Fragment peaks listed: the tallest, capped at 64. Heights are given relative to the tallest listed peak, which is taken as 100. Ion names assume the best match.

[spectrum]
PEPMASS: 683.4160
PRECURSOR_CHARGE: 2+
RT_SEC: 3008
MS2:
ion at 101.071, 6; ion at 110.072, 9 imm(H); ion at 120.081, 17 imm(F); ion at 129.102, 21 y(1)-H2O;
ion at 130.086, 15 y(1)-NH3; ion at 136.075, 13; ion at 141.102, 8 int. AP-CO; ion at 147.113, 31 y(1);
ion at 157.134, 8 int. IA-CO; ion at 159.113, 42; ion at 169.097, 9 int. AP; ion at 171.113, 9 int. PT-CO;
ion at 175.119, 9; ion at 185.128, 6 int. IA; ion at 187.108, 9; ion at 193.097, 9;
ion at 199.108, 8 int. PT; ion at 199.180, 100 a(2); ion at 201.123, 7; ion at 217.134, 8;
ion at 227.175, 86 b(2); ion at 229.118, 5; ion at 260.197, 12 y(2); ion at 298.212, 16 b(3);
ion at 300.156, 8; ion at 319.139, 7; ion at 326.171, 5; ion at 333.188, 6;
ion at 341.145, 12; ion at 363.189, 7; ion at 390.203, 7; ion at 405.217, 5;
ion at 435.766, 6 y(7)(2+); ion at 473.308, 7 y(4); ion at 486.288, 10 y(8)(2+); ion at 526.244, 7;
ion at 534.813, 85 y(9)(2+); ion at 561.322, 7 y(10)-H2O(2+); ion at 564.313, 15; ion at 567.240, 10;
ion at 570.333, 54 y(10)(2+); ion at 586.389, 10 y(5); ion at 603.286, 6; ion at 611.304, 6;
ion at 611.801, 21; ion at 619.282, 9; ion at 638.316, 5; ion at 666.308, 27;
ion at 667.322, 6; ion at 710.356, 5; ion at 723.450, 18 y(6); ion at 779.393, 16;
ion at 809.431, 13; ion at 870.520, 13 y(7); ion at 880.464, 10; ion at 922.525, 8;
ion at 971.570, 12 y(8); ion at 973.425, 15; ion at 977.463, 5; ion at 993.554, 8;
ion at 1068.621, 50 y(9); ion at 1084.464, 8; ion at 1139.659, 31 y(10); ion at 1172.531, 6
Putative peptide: LIAPTFHLNVLK (very high)
Modified residues: none
Chemical formula: C66H108N16O15
Mass error: -0.4 ppm
Share of listed intensity explained: 64%
Protein's organism: Psylliodes chrysocephalus
Measured neutral mass: 1364.817 Da
Residues whose order the peaks leave open: N9-V10

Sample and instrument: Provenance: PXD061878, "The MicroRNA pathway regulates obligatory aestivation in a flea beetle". The sample derives from Psylliodes chrysocephalus. Sample conditions: material: whole body, adult females (pool of 4). Digestion of the proteins employed trypsin. Acquired on Q Exactive with HCD.